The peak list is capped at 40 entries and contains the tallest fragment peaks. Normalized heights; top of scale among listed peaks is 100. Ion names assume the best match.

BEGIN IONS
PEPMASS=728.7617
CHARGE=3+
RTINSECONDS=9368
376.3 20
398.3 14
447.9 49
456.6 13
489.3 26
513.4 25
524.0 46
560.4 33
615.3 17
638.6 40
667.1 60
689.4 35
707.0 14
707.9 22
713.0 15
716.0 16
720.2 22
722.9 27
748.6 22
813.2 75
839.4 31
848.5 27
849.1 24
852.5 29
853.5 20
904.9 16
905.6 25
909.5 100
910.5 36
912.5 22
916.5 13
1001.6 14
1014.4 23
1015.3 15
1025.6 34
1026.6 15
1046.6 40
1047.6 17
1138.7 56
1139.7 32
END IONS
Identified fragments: 376.3: y1, 489.3: y2, 560.4: y3, 689.4: y4, 852.5: y5, 909.5: y6, 1046.6: y7, 615.3: b4, 912.5: b7, 1025.6: b8, 513.4: b8^2, 1138.7: b9, 638.6: b10^2, 667.1: b11^2, 748.6: b12^2, 813.2: b13^2, 848.5: b14^2, 904.9: b15^2, 524.0: y7^2 or y12^3, 722.9: precursor-H2O^3, 853.5: y5 isotope, 910.5: y6 isotope, 1026.6: b8 isotope, 1047.6: y7 isotope, 1139.7: b9 isotope
Sequence: [TMT6plex]-LGSQPTVILHGYEAIK[TMT6plex] [0.99]
PTMs: a TMT 6/10/11-plex tag on the N-terminus and a TMT 6/10/11-plex tag on K16 | Elemental formula: C95[13C]8H168N22[15N]2O27 | Monoisotopic mass: 2183.2720 Da | Precursor mass error: -4.0 ppm | Bond coverage: 10 of 15 | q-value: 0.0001 | Observed mass: 2183.263 Da

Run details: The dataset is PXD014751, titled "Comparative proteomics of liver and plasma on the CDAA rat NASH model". Organism: Rattus norvegicus. Liver homogenised, or plasma depleted of six abundant proteins; SDS denaturation, TCEP/iodoacetamide, acetone precipitation, trypsin/LysC digest, TMT labelling, high-pH reversed-phase fractionation into 8 fractions; nanoLC C18 75 cm, Orbitrap Fusion Lumos SPS-MS3. The digest was prepared with trypsin. The measurements used Orbitrap Fusion Lumos as the mass spectrometer and CID for fragmentation. Fragment tolerance: 0.5 m/z.